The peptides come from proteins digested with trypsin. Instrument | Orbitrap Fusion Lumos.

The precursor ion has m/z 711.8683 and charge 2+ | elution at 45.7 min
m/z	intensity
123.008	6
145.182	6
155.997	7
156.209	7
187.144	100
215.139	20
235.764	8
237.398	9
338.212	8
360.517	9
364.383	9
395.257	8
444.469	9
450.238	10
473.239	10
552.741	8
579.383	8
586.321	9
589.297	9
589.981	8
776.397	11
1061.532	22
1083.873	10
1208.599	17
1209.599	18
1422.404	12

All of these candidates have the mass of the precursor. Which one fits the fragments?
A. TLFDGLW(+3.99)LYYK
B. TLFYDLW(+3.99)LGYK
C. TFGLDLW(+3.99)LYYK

Option A. Matched b and y ions stand at 6 for A, 3 for B and 3 for C.

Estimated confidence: probable, 90%
Ions assigned: [(187.14, "a2"), (215.14, "b2"), (473.24, "y3"), (586.32, "y4"), (776.40, "y5"), (1061.53, "y8"), (1208.60, "y9"), (1209.60, "y9 isotope")]